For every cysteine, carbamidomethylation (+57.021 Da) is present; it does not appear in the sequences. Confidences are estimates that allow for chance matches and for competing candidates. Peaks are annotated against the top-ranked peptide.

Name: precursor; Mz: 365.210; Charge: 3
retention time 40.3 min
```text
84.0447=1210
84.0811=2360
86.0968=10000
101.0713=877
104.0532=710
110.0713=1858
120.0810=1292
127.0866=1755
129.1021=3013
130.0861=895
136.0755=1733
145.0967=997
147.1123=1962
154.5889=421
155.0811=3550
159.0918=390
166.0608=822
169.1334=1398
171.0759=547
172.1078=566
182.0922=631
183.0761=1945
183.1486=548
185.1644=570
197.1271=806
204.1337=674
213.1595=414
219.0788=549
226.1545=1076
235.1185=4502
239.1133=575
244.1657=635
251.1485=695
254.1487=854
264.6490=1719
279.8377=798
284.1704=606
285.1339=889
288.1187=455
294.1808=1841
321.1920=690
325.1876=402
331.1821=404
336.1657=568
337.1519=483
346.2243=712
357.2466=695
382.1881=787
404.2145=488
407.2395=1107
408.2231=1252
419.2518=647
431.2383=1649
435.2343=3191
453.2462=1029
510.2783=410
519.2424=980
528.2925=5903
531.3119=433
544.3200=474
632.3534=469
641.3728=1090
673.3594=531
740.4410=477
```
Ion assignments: y(1) 147.1123, y(2) 294.1808, y(3) 431.2383, y(4) 528.2925, y(4)^2+ 264.6490, y(5) 641.3728, y(5)^2+ 321.1920, y(6) 740.4410, y(7)^2+ 419.2518, y(7)^3+ 279.8377, b(5) 453.2462, y(1)-H2O 129.1021, y(1)-NH3 130.0861, y(4)-H2O 510.2783, b(2)-H2O 182.0922, b(2)-NH3 183.0761, b(3)-H2O 239.1133, b(4)-H2O 336.1657, b(4)-NH3 337.1519, b(5)-H2O 435.2343, a(1) 101.0713, a(2) 172.1078, GP-CO internal 127.0866, GP internal 155.0811, PV-CO internal 169.1334, VL-CO internal 185.1644, PV internal 197.1271, VL internal 213.1595, PH internal 235.1185, GPV internal 254.1487, HF internal 285.1339, AGPV internal 325.1876, PHF internal 382.1881, PVLPH internal 544.3200, imm(Q-NH3) 84.0447, imm(K-NH3) 84.0811, imm(L/I) 86.0968, imm(H) 110.0713, imm(F) 120.0810
Call: QAGPVLPHFK [very strong, 99%]
Monoisotopic mass: 1092.6080 Da
Bond coverage: 7 of 9
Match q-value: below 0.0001
Observed mass: 1092.608 Da
Order not fixed by the main ion series: Q1-G3

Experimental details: organism=Nasonia vitripennis. Peptides were produced with trypsin as the protease. Acquisition instrument: Q Exactive HF.